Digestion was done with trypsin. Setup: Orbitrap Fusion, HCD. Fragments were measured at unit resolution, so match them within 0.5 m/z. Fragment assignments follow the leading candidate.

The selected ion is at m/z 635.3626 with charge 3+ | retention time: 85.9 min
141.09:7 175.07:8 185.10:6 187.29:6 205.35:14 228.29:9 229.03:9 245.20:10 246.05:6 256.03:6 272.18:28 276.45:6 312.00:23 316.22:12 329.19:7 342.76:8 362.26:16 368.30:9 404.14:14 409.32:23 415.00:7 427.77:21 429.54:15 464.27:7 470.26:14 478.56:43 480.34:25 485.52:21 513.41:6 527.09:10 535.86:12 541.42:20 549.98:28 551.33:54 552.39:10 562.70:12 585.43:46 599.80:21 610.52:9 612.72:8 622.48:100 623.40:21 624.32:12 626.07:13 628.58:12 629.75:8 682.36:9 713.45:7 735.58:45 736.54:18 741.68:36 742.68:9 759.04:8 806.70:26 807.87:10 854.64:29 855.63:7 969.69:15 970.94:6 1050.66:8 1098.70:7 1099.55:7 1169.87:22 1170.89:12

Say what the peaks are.
y1 (175.07); y3^2 (205.35); b2 (228.29); y2 (272.18); y5^2 (276.45); y6^2 (312.00); y7^2 (368.30); y3 (409.32); y4 (480.34); b9^2 (485.52); a5 (513.41); b5 (541.42); b10^2 (549.98); y5 (551.33); y5+i (552.39); b11^2 (585.43); b6-H2O (610.52); y6 (622.48); y6+i (623.40); b6 (628.58); y13^2 (682.36); y7 (735.58); y7+i (736.54); b7 (741.68); b7+i (742.68); y8 (806.70); y8+i (807.87); b8 (854.64); b8+i (855.63); b9 (969.69); y10 (1050.66); b10 (1098.70); b11 (1169.87); b11+i (1170.89)

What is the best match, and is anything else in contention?
* RALLSSILDEAIAAAHPR 99%